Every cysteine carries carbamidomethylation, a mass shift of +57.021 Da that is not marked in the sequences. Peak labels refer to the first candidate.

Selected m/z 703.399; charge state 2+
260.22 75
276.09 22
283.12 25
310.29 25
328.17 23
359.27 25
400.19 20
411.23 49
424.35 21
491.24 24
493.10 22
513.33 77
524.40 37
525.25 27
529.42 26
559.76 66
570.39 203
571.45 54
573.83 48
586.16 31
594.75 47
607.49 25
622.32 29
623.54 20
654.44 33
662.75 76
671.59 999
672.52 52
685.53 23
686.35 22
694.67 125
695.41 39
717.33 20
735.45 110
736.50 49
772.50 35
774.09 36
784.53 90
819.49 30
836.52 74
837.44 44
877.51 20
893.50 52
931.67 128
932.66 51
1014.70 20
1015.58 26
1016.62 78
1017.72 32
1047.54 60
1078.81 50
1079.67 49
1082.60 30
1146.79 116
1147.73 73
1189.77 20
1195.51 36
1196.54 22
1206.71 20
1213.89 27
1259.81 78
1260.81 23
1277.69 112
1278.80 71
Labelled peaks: y2 +IK (260.22), y3 +V (359.27), y5 +PG (513.33), y6 +G (570.39), y7 +T (671.59), y8 +I (784.53), y9 +F (931.67), y11 +QM[+15.9949] (1206.71), y12 +A (1277.69), b3 +KAQ (328.17), b5 +M[+15.9949]F (622.32), b6 +I (735.45), b7 +T (836.52), b8 +G (893.50), b10 +PG (1047.54), b11 +V (1146.79), y7-NH3 (654.44), y11-NH3 (1189.77), b3-H2O (310.29), b6-H2O (717.33), b7-NH3 (819.49), prec-H2O++ (694.67), y6 isotope (571.45), y7 isotope (672.52), b6 isotope (736.50), b7 isotope (837.44), y9 isotope (932.66), b11 isotope (1147.73), y12 isotope (1278.80)
Putative IDs:
1. KAQM[+15.9949]FITGPGVIK, 99%
Chemical formula: C64H108N16O17S
Monoisotopic mass: 1404.7799 Da
From protein: Methylmalonyl-CoA carboxyltransferase (H641_04588, U1EZ43)
Precursor neutral mass: 1404.783 Da

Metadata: The origin of the sample is Cutibacterium granulosum DSM 20700. The peptides come from proteins digested with trypsin. Setup: Orbitrap Fusion Lumos, CID. Fragment m/z values are accurate only to about 0.5.